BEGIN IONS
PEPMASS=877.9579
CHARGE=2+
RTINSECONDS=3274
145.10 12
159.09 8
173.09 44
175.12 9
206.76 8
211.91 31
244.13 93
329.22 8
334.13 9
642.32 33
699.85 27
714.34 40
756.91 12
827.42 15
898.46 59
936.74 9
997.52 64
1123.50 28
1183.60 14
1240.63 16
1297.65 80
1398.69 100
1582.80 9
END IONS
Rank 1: TAAITGGWVALHEC[+57.0215]LR - very high
PTMs: carbamidomethylation on C14; Elemental formula: C77H123N23O22S; Share of listed intensity explained: 81%; Bonds covered: 11 of 15; Taxon: Brucella abortus; Neutral mass: 1753.901 Da; Residues the ladder does not order: T1-A2, H12-L15
Ion assignments: a2 (145.10), immonium W (159.09), b2 (173.09), y1 (175.12), b3 (244.13), y12^2+ (699.85), y5 (714.34), y6 (827.42), y7 (898.46), y8 (997.52), y9 (1183.60), y10 (1240.63), y11 (1297.65), y12 (1398.69), y14 (1582.80)

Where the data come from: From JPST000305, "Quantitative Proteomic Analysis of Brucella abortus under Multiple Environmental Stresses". The sample analysed here came from Brucella abortus. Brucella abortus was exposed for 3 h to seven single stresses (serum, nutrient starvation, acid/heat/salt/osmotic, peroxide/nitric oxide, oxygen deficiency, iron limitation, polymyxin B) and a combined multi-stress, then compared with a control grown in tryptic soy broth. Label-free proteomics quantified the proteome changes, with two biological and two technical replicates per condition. The sample: strain: 104-M; material: cells. The protease here was trypsin. The mass spectrometer used for acquisition was Q Exactive.